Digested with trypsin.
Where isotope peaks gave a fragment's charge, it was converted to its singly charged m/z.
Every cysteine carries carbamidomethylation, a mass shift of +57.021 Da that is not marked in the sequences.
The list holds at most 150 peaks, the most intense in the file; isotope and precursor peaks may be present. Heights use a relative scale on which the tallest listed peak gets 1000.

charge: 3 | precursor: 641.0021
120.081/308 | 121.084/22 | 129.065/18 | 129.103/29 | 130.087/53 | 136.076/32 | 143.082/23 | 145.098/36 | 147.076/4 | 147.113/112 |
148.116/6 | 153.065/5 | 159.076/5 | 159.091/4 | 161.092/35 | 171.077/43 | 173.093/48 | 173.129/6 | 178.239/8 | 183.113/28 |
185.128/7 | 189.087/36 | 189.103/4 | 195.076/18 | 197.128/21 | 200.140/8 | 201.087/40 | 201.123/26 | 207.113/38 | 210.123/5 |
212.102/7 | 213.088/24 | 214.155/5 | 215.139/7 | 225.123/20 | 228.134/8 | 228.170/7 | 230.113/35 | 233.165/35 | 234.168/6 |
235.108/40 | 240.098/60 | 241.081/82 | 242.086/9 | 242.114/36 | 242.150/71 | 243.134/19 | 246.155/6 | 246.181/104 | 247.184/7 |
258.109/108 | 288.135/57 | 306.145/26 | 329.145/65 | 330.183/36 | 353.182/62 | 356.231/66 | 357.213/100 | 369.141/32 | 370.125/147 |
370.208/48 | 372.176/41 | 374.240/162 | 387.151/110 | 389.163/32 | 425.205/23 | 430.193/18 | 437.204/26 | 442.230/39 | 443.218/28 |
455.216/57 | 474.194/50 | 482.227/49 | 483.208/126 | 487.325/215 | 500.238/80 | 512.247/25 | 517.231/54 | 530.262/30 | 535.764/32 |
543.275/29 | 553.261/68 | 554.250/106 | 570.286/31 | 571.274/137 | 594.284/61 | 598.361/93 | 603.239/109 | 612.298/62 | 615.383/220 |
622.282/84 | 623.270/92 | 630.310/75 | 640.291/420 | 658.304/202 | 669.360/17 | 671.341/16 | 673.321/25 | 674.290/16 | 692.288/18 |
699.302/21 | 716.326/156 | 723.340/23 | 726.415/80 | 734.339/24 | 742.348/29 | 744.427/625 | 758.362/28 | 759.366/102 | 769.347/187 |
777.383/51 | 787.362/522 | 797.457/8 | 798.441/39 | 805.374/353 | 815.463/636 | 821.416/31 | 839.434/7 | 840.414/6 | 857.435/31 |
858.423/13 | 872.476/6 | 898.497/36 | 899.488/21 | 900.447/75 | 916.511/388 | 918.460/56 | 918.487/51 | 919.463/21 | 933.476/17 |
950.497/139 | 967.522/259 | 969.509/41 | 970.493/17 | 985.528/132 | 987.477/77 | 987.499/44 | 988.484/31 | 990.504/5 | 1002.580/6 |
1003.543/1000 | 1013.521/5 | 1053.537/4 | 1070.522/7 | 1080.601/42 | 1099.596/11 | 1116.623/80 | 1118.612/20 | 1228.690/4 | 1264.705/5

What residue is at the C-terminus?
Lysine, K.

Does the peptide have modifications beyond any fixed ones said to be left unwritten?
Nope.

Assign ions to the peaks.
y1 +K 147.113, y2 +V 246.181, y3 +Q 374.240, y4 +L 487.325, y5 +Q 615.383, y6 +E 744.427, y7 +A 815.463, y8 +T 916.511, y9 +S 1003.543, y10 +I 1116.623, b2 +QE 258.109, b3 +E 387.151, b4 +L 500.238, b5 +A 571.274, b6 +S 658.304, b7 +F 805.374, b8 +I 918.460, y1-H2O 129.103, y1-NH3 130.087, y2-H2O 228.170, y3-H2O 356.231, y3-NH3 357.213, y5-NH3 598.361, y6-H2O 726.415, y7-H2O 797.457, y7-NH3 798.441, y8-H2O 898.497, y8-NH3 899.488, y9-H2O 985.528, y10-NH3 1099.596, b2-H2O 240.098, b2-NH3 241.081, b3-H2O 369.141, b3-NH3 370.125, b4-H2O 482.227, b4-NH3 483.208, b5-H2O 553.261, b5-NH3 554.250, b7-H2O 787.362, b8-H2O 900.447, b9-H2O 987.477, a2 230.113, a5 543.275, a6 630.310, a7 777.383, int TA-CO 145.098, int AS 159.076, int ST-CO 161.092, int ST-H2O 171.077, int TA 173.093, int IS-CO 173.129, int IS-H2O 183.113, int LA 185.128, int ST 189.087, int QV-CO 200.140, int AE 201.087, int IS 201.123, int SF-CO 207.113, int QL-CO 214.155, int EL-CO 215.139, int EL-H2O 225.123, int QV 228.134, int SF 235.108, int QL 242.150, int EL 243.134, int ASF-H2O 288.135, int ASF 306.145, int AEQ 329.145, int QLQ 370.208, int EEL 372.176, int TAEQ 430.193, int AEQL 442.230, imm(F) 120.081, imm(F) isotope 121.084, y1 isotope 148.116, b2-NH3 isotope 242.086, y2 isotope 247.184, b8 isotope 919.463, b9-H2O isotope 988.484

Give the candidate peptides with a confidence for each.
- QEELASFISTAEQLQVK (confidence 99%)

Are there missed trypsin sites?
No missed sites.